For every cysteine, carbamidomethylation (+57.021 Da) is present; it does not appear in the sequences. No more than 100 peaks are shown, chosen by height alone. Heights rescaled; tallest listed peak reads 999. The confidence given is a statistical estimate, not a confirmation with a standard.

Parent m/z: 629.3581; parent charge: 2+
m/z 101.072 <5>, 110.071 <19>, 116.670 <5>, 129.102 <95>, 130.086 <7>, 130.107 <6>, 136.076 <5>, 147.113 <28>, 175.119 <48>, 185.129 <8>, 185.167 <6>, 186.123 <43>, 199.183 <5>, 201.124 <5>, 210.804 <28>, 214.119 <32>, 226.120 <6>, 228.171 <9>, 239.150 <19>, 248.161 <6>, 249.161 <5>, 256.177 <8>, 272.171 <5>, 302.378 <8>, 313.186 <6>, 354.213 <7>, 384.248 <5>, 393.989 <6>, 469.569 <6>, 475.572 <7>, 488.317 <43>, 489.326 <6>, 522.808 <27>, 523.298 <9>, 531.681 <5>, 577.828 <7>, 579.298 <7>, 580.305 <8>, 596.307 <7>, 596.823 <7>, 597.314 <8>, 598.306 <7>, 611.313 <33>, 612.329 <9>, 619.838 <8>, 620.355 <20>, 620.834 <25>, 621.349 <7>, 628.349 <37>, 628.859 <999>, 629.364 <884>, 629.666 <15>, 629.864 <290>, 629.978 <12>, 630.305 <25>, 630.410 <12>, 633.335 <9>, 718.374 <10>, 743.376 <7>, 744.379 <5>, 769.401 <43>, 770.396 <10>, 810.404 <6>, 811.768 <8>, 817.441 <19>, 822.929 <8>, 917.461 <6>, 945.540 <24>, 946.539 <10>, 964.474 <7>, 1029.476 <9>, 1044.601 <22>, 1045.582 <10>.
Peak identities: 129.102 (y(1)-H2O) | 130.086 (y(1)-NH3) | 130.107 (y(1)-H2O M+1) | 147.113 (y(1)) | 186.123 (a(2)) | 214.119 (b(2)) | 248.161 (y(2)) | 313.186 (b(3)) | 522.808 (y(9)^2) | 620.355 (precursor-H2O^2) | 629.364 (precursor^2) | 629.864 (precursor^2 M+1) | 718.374 (y(6)) | 817.441 (y(7)) | 945.540 (y(8)) | 946.539 (y(8) M+1) | 1044.601 (y(9))
Sequence: NVVKVNENLTK (0.90)
Formula: C54H96N16O18 | Bond coverage: 6 of 10 | Protein: G2/mitotic-specific cyclin-B2 (CCNB2, O95067) | Residues: 350-360 | Measured neutral mass: 1256.702 Da

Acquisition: Species of origin: Homo sapiens. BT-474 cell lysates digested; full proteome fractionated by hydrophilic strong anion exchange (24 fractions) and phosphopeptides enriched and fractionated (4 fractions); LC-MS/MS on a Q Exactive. Recorded for this sample: material: cultured breast cancer cells. Proteolysis: trypsin. These are HCD spectra.